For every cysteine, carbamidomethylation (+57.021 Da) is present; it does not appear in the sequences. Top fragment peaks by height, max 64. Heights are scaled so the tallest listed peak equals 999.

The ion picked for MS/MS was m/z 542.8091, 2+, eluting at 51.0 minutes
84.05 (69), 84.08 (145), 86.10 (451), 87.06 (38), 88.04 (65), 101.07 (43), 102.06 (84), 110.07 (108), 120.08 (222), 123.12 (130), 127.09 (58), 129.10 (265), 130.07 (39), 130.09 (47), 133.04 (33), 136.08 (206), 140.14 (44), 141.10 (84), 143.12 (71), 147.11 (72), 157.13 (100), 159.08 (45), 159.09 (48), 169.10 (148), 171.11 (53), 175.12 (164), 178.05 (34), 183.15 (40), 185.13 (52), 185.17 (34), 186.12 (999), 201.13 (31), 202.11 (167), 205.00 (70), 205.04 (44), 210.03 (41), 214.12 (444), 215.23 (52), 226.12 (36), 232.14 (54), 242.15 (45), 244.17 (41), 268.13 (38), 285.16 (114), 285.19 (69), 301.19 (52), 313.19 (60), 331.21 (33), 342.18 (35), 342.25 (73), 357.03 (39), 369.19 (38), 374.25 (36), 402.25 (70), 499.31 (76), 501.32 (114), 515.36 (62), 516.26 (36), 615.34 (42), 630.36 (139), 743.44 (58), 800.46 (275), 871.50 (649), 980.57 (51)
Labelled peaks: 175.12 -> y1, 232.14 -> y2, 331.21 -> y3, 402.25 -> y4, 501.32 -> y5, 630.36 -> y6, 743.44 -> y7, 800.46 -> y8, 871.50 -> y9, 214.12 -> b2, 285.16 -> b3, 342.18 -> b4, 268.13 -> b3-NH3, 87.06 -> a1, 186.12 -> a2, 143.12 -> internal VA-CO, 171.11 -> internal VA, 242.15 -> internal AGL, 84.05 -> imm E-H2O, 86.10 -> imm L/I, 102.06 -> imm E
Best candidate: NVAGLEVAVGR - 99%
Modified residues: none
Molecular formula: C46H81N15O15
Precursor mass error: -0.0 ppm
Backbone bonds with an ion: 9 of 10
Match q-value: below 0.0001
From protein: SHSP domain-containing protein (Esi_0255_0014, D7FTP7)
Protein positions: 420-430
Neutral mass: 1083.604 Da
Residues the ladder does not order: N1-V2

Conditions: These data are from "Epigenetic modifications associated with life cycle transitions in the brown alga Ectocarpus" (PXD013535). Sample species: Ectocarpus siliculosus. Sample conditions: strain: Ec32; material: histones from isolated nuclei; extract: acid-extracted histones, SDS-PAGE gel band, protease digest. Digestion was done with trypsin. Fragment spectra were generated by HCD and measured on Q Exactive HF-X.